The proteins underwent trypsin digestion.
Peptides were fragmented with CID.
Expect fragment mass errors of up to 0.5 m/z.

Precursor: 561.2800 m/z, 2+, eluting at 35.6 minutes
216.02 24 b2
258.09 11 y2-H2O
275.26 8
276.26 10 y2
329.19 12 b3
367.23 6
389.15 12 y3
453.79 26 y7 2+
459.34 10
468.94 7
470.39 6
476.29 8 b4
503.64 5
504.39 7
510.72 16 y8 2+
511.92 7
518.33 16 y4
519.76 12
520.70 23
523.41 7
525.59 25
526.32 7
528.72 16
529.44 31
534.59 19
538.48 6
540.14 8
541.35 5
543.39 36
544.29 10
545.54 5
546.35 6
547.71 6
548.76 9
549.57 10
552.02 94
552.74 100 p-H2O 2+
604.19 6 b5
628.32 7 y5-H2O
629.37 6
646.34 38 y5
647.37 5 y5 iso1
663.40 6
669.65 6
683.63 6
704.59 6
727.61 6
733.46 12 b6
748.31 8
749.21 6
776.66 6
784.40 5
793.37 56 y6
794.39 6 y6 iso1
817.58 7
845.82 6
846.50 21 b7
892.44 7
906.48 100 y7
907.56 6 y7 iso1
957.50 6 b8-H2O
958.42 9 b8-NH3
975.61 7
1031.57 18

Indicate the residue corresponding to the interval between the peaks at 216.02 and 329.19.
Here the gap is 113.17, a match for leucine or isoleucine (L/I) with its residue mass of 113.08.

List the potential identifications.
TNLM(ox)QELEK
Reliability: confident, 99%

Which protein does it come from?
Signal recognition particle receptor FtsY (ftsY, A0A0H3KG31), residues 284 to 292.

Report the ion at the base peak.
Peak at m/z 552.74, assigned p-H2O 2+: the whole peptide after loss of water.